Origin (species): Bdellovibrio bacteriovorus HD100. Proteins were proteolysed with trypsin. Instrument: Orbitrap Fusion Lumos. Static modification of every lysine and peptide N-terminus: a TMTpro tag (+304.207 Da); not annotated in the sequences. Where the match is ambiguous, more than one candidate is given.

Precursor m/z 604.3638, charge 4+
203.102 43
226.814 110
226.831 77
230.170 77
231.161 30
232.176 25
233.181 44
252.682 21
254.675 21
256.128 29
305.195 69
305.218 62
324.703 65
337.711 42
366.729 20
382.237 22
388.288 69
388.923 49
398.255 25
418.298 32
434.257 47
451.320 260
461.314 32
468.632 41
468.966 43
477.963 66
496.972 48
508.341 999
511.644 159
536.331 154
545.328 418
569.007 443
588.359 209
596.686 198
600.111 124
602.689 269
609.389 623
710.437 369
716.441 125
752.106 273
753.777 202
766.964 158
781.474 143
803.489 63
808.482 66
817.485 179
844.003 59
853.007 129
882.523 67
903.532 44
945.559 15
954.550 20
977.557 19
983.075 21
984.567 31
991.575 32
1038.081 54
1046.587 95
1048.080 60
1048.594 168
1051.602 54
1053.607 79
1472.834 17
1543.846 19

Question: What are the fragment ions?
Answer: [(451.320, "y1 +K"), (508.341, "y2 +G"), (254.675, "y2^2"), (609.389, "y3 +T"), (305.195, "y3^2"), (710.437, "y4 +T"), (781.474, "y5 +A"), (882.523, "y6 +T"), (461.314, "b1 +R"), (231.161, "b1^2"), (398.255, "b5^3"), (716.441, "b8^2 +PAA"), (477.963, "b8^3"), (766.964, "b9^2 +T"), (511.644, "b9^3"), (817.485, "b10^2 +T"), (545.328, "b10^3"), (853.007, "b11^2 +A"), (569.007, "b11^3"), (903.532, "b12^2 +T"), (602.689, "b12^3"), (382.237, "y5-H2O^2"), (588.359, "b5-NH3^2"), (808.482, "b10-H2O^2"), (844.003, "b11-H2O^2"), (600.111, "prec-NH3^4"), (203.102, "internal TT")]

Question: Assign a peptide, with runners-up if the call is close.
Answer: RAPMKPAATTATTGK
Est. probability: 0.99